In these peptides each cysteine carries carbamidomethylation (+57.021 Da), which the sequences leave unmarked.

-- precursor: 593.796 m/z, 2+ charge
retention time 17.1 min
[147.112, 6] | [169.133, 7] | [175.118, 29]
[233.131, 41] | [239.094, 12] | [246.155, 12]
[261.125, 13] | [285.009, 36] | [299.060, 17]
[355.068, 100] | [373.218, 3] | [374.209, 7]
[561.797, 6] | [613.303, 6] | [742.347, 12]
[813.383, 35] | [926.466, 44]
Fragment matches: 175.118 is y1; 246.155 is y2; 613.303 is y5; 742.347 is y6; 813.383 is y7; 926.466 is y8; 261.125 is b2; 374.209 is b3; 233.131 is a2; 561.797 is p-CH4SO(2+)
Assignment: M[+15.9949]ILAETHEAR - secure, 99%
Modified residues: oxidation on M1 | Theoretical neutral mass: 1185.5812 Da | Matched intensity: 53% | Backbone bonds with an ion: 6 of 9 | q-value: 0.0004 | Neutral mass: 1185.577 Da | Residues whose order the peaks leave open: M1-I2, T6-E8

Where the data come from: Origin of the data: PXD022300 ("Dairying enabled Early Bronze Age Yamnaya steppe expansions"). Recorded for this sample: organism: Homo sapiens; material: dental calculus (ancient). Protease: trypsin. The peptides were measured on Q Exactive HF.